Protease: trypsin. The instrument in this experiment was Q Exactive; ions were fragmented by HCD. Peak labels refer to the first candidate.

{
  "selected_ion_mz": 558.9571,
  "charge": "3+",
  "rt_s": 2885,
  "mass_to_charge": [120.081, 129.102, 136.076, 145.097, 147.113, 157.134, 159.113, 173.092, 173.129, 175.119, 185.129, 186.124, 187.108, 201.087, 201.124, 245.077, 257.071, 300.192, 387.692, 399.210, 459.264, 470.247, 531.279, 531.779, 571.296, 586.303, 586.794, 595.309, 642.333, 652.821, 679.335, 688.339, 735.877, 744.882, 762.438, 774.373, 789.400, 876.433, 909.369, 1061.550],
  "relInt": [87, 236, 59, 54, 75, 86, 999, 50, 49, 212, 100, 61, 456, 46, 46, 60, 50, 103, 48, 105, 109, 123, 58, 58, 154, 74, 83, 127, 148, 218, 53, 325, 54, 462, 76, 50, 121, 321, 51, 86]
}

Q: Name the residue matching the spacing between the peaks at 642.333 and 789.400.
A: The peaks are 147.067 apart, matching phenylalanine (F) with residue mass 147.068.

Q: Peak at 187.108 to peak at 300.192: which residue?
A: The gap comes to 113.084. The residue that fits is leucine or isoleucine (L/I), residue mass 113.084.

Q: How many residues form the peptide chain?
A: Its length is 16 residues.

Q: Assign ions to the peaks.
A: immonium F = 120.081 | int. AT-CO = 145.097 | int. LA-CO = 157.134 | a2 = 159.113 | int. AT = 173.092 | y1 = 175.119 | int. LA = 185.129 | int. GK = 186.124 | b2 = 187.108 | b3 = 300.192 | y3 = 399.210 | y4 = 470.247 | y10²⁺ = 531.279 | y10²⁺ iso1 = 531.779 | y5 = 571.296 | y11-H2O²⁺ = 586.303 | y11-NH3²⁺ = 586.794 | y11²⁺ = 595.309 | y6 = 642.333 | y12²⁺ = 652.821 | y13-H2O²⁺ = 679.335 | y13²⁺ = 688.339 | y14-H2O²⁺ = 735.877 | y14²⁺ = 744.882 | y7 = 789.400 | y8 = 876.433 | y10 = 1061.550

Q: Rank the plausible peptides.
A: {"SVLADQGKSFATASHR": 0.99}

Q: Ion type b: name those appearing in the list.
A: b2 and b3.

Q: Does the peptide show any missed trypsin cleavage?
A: 1, after K8.

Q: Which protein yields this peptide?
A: Bcl-2-associated transcription factor 1 (BCLAF1, Q9NYF8), residues 414 to 429.

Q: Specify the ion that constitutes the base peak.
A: m/z 159.113 is identified as a2, representing the first 2 residues (SV), charge 1+, minus CO.